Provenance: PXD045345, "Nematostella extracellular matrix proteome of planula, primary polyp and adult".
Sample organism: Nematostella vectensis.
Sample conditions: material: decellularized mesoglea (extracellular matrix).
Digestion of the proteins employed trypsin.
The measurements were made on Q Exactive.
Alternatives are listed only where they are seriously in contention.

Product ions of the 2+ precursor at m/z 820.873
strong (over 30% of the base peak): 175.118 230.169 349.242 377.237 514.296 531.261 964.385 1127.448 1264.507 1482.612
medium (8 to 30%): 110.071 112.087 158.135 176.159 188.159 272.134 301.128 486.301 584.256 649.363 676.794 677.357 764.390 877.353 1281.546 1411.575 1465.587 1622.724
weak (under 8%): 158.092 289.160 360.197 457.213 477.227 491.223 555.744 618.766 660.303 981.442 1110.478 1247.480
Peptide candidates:
  (tmt)-FHYSGC(cam)EGNANR | almost certain, 99%
PTMs: a TMT 6/10/11-plex tag on the N-terminus and carbamidomethylation on C6; Molecular formula: C66[13C]4H102N21[15N]O22S; Calculated mass: 1639.7364 Da; Explained intensity: 80%; Neutral mass: 1639.731 Da
Fragment annotation: 175.118: y1, 289.160: y2, 360.197: y3, 531.261: y5, 660.303: y6, 877.353: y8, 964.385: y9, 1127.448: y10, 1264.507: y11, 377.237: b1, 514.296: b2, 677.357: b3, 764.390: b4, 981.442: b6, 491.223: b6(2+), 1110.478: b7, 555.744: b7(2+), 584.256: b8(2+), 1281.546: b9, 676.794: b10(2+), 158.092: y1-NH3, 272.134: y2-NH3, 457.213: y4-NH3, 1247.480: y11-NH3, 349.242: a1, 486.301: a2, 649.363: a3, 301.128: internal HY, 110.071: H immonium, 112.087: R-NH3 immonium, 230.169: cleaved tag